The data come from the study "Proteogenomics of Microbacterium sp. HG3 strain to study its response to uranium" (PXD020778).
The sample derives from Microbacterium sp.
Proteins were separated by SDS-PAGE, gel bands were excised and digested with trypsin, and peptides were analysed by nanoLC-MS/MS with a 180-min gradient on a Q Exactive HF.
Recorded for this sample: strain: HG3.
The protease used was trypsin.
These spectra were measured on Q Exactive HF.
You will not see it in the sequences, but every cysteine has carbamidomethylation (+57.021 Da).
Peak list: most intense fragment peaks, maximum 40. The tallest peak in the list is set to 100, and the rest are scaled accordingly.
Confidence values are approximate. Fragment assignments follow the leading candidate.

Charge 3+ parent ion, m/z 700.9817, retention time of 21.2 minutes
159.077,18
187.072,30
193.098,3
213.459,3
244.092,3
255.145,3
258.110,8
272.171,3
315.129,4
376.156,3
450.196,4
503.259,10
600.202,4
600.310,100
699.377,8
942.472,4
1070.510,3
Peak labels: y2 272.171, y5 503.259, y6 600.310, y7 699.377, y9 942.472, y10 1070.510, b2 187.072, b3 258.110, b4 315.129, y2-17 255.145, a2 159.077, internal NE 244.092
Suggested sequence: GEAGYYDM(ox)KQNEVPGSSPR
Reliability: 0.99
Not ruled out: none found
Modified residues: oxidation on M8
Elemental formula: C88H133N25O33S
Precursor error: +0.7 ppm
Intensity explained: 92%
Backbone bonds with an ion: 9 of 18
Neutral mass: 2099.923 Da
Residues the ladder does not order: G1-E2, Y5-K9, N11-E12, G15-S17, P18-R19